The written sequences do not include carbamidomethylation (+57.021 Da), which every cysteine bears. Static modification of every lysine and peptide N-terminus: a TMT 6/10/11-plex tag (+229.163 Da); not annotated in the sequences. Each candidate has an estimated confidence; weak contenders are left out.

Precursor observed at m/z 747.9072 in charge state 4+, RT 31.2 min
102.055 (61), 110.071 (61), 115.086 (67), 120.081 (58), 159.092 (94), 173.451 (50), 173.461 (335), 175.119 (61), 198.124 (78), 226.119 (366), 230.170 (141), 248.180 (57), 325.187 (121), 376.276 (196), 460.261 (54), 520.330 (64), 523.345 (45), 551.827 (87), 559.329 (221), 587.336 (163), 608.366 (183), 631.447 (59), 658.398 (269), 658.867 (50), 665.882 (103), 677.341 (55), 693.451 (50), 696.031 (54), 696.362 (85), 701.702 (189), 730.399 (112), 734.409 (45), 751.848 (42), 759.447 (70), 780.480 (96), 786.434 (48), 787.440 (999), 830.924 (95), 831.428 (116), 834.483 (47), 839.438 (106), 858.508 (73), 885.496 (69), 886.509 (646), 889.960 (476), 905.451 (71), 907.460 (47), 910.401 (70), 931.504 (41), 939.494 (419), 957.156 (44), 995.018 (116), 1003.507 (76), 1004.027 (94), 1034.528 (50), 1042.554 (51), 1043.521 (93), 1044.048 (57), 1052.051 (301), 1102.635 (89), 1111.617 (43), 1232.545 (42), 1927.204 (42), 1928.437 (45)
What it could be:
1) ETVVEVPQVTW[Dioxidation]EDIGGLEDVKR	fairly high, 90%
Modified residues: dioxidation on W11 | Formula: C126[13C]8H216N30[15N]2O44 | Share of listed intensity explained: 69% | Protein: Transitional endoplasmic reticulum ATPase (VCP, P55072) | Location: 466-487 | Neutral mass: 2987.600 Da
What each peak is:
102.055 61 imm. E
110.071 61 ?
115.086 67 ?
120.081 58 ?
159.092 94 imm. W
173.451 50 ?
173.461 335 ?
175.119 61 y1
198.124 78 int. PQ-28
226.119 366 int. PQ
230.170 141 cleaved tag
248.180 57 ?
325.187 121 int. VPQ
376.276 196 ?
460.261 54 b2
520.330 64 ?
523.345 45 ?
551.827 87 y8(2+)
559.329 221 b3
587.336 163 ?
608.366 183 y9(2+)
631.447 59 y3
658.398 269 b4
658.867 50 ?
665.882 103 y10(2+)
677.341 55 ?
693.451 50 ?
696.031 54 ?
696.362 85 ?
701.702 189 y16(3+)
730.399 112 y11(2+)
734.409 45 ?
751.848 42 ?
759.447 70 a5
780.480 96 ?
786.434 48 ?
787.440 999 b5
830.924 95 y12-17(2+)
831.428 116 y12-17(2+) iso1
834.483 47 ?
839.438 106 y12(2+)
858.508 73 a6
885.496 69 ?
886.509 646 b6
889.960 476 y13(2+)
905.451 71 ?
907.460 47 ?
910.401 70 ?
931.504 41 ?
939.494 419 y14(2+)
957.156 44 ?
995.018 116 y15-17(2+)
1003.507 76 ?
1004.027 94 ?
1034.528 50 ?
1042.554 51 ?
1043.521 93 ?
1044.048 57 ?
1052.051 301 y16(2+)
1102.635 89 y8
1111.617 43 b8
1232.545 42 ?
1927.204 42 ?
1928.437 45 ?

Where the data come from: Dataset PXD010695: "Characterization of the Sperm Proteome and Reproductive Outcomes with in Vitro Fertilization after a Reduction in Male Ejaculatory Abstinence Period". The sample under study is from Homo sapiens. Recorded for this sample: material: sperm from semen; clinical group: normal. The protease here was trypsin. Which instrument and fragmentation? Orbitrap Fusion and HCD.